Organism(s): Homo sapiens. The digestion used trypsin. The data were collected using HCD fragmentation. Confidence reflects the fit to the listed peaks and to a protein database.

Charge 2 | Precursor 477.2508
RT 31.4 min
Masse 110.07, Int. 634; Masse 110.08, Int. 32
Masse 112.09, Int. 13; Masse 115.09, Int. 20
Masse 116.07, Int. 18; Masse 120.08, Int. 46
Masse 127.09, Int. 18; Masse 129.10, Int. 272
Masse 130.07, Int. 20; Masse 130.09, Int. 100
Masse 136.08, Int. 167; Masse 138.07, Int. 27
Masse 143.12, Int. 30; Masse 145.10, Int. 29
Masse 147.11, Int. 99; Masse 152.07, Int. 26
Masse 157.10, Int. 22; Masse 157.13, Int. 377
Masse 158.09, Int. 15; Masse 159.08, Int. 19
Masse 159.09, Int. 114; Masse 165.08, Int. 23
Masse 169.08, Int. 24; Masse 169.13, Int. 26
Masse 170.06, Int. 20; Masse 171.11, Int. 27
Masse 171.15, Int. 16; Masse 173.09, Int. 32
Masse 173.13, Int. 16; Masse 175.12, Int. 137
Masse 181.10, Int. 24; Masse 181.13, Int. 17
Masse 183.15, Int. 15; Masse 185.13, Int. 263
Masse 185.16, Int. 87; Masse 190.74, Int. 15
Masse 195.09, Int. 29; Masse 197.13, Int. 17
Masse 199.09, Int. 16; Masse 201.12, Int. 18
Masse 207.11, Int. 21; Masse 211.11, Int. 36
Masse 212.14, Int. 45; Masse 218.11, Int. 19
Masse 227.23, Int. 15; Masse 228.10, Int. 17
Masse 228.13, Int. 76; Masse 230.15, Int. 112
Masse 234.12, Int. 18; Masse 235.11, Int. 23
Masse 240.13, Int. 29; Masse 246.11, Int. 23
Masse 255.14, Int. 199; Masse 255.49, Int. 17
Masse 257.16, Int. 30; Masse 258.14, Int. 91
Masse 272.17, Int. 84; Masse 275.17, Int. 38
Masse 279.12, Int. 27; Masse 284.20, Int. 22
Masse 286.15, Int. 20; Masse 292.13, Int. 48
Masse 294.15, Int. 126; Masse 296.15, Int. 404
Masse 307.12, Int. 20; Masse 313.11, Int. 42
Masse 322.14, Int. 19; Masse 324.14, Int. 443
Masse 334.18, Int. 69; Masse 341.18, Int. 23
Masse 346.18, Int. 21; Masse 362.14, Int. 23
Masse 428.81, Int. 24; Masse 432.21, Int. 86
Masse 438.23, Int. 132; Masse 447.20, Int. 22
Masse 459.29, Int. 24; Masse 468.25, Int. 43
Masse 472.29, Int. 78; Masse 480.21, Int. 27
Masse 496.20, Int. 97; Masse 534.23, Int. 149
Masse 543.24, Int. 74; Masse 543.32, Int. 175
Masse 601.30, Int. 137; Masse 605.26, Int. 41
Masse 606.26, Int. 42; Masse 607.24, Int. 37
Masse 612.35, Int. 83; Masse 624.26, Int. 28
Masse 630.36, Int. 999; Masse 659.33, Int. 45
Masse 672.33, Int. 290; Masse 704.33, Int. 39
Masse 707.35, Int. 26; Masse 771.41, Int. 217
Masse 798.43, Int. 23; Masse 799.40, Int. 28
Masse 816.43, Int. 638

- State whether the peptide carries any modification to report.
  None.

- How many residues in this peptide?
  The peptide has 8 residues.

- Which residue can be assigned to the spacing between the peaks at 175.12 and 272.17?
  That is a gap of 97.05, so it matches proline (P) (residue mass 97.05).

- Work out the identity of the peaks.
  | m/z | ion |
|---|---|
| 175.12 | y1 +R |
| 272.17 | y2 +P |
| 472.29 | y4 +SL |
| 543.32 | y5 +A |
| 630.36 | y6 +S |
| 816.43 | y7 +W |
| 324.14 | b2 +HW |
| 158.09 | y1-NH3 |
| 255.14 | y2-NH3 |
| 228.13 | y4-NH3++ |
| 612.35 | y6-H2O |
| 798.43 | y7-H2O |
| 799.40 | y7-NH3 |
| 296.15 | a2 |
| 468.25 | prec-H2O++ |
| 173.13 | int. SL-CO |
| 201.12 | int. SL |
| 228.10 | int. SAS-H2O |
| 246.11 | int. SAS |
| 110.07 | immonium H |
| 112.09 | immonium R-NH3 |
| 159.09 | immonium W |

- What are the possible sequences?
  HWSASLPR [0.99]